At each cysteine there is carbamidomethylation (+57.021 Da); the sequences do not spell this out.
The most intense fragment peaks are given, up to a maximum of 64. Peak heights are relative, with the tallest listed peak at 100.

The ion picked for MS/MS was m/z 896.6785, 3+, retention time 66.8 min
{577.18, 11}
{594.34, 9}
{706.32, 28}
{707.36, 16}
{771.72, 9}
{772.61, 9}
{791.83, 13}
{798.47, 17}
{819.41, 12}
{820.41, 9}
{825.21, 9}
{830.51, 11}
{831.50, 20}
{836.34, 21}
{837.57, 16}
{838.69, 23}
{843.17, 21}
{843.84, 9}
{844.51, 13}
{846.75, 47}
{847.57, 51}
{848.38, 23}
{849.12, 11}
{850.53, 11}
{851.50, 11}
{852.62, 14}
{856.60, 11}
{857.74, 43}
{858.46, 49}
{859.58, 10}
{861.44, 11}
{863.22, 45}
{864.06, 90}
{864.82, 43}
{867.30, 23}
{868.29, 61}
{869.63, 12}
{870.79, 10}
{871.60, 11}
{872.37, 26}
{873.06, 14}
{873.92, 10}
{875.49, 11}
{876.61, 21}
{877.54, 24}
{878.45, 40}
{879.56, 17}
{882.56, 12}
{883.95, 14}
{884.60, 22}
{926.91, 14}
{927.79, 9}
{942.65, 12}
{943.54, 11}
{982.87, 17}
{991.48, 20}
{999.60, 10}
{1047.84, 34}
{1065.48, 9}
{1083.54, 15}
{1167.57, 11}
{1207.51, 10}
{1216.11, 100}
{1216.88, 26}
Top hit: GSLPPAALES[+79.9663]SDS[+79.9663]TNT[+79.9663]TIEDEDAK - 0.10; GSLPPAALES[+79.9663]SDS[+79.9663]TNTT[+79.9663]IEDEDAK - 0.10; GSLPPAALES[+79.9663]SDS[+79.9663]T[+79.9663]NTTIEDEDAK - 0.05; GSLPPAALES[+79.9663]S[+79.9663]DS[+79.9663]TNTTIEDEDAK - 0.05
Observed mass: 2687.014 Da
Interpreted peaks (top candidate): 577.18 is y5 | 594.34 is b7 | 706.32 is y6 | 819.41 is y7 | 864.06 is parent-H3PO4+++ | 991.48 is y16++ | 1047.84 is y17++ | 1167.57 is y20++ | 1216.11 is y21++

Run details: The biological source of the sample is Mus musculus. Recorded for this sample: material: hippocampus; time: 9 months of age; extract: TiO2-enriched phosphopeptides. The protease used was trypsin. Instrument used: LTQ Orbitrap Elite. Fragmentation used: CID. MS2 resolution: low (0.5 m/z tolerance).